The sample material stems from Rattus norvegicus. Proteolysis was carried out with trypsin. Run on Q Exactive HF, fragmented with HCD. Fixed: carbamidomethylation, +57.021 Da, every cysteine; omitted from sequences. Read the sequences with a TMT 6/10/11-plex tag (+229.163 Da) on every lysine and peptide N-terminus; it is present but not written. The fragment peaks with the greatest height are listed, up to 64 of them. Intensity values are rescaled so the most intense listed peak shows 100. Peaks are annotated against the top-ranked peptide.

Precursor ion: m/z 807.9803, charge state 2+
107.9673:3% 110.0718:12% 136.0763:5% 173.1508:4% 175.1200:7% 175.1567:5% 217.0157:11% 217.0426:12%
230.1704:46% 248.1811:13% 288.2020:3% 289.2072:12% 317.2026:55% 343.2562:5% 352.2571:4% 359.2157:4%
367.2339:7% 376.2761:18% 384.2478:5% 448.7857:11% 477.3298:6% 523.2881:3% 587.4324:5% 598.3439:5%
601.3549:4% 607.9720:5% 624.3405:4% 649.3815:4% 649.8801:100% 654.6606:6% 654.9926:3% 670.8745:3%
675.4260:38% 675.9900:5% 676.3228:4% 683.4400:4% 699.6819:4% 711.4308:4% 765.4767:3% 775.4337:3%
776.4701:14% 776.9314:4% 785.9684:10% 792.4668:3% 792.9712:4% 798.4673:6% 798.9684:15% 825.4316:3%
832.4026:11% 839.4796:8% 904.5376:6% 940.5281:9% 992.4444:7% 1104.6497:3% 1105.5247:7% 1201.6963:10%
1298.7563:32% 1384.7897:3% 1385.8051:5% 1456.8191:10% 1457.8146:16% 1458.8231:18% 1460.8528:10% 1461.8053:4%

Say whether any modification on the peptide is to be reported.
Modifications to report: none.

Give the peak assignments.
y1 (376.28), y2 (477.33), y4 (675.43), y5 (776.47), y6 (904.54), y8 (1104.65), y9 (1201.70), y9(2+) (601.35), y10 (1298.76), y10(2+) (649.88), b1 (317.20), b4 (598.34), b5 (711.43), b6 (839.48), b7 (940.53), a1 (289.21), parent-H2O(2+) (798.97), internal-PPSLQ (523.29), internal-PPSLQT (624.34), intact tag (230.17)

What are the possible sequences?
1) SPPSLQTPTTK (0.99)

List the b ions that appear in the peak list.
b1, b4, b5, b6 and b7.